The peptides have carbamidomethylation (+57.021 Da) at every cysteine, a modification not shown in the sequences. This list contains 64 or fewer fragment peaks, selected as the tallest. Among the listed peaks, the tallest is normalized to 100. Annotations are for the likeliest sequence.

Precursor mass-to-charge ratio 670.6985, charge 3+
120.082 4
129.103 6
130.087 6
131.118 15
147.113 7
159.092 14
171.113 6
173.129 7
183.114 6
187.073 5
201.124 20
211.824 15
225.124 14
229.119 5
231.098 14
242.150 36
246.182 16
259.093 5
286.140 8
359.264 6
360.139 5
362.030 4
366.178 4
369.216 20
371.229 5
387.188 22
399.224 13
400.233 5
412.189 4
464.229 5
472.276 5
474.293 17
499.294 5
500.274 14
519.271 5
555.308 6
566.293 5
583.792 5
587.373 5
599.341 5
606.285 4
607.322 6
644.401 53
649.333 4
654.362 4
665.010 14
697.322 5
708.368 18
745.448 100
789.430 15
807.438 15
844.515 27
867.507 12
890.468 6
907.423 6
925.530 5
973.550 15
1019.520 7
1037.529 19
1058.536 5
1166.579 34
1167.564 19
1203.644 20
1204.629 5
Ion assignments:
147.113 → y1+
246.182 → y2+
359.264 → y3+
474.293 → y4+
587.373 → y5+
644.401 → y6+
745.448 → y7+
844.515 → y8+
973.550 → y9+
1203.644 → y11+
242.150 → b2+
607.322 → b5+
708.368 → b6+
807.438 → b7+
1037.529 → b9+
519.271 → b9++
1166.579 → b10+
583.792 → b10++
129.103 → y1-H2O+
130.087 → y1-NH3+
225.124 → b2-NH3+
789.430 → b7-H2O+
890.468 → b8-H2O+
1019.520 → b9-H2O+
171.113 → GI internal
173.129 → TV-CO internal
183.114 → TV-H2O internal
201.124 → TV internal
229.119 → VE internal
231.098 → TE internal
259.093 → EE internal
286.140 → GID internal
360.139 → TEE internal
366.178 → VEH internal
371.229 → VTGI internal
387.188 → EVTG internal
399.224 → GIDI internal
Candidates, best first:
- IQVEHTVTEEVTGIDIVK (high)
Mods: none | Mass error: +2.8 ppm | Share of listed intensity explained: 73% | Organism: Brucella abortus

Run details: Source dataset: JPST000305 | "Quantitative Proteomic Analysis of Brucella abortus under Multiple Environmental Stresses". Species of origin: Brucella abortus. Recorded for this sample: strain: 104-M; material: cells. For digestion, trypsin was used. The spectra were recorded on Q Exactive.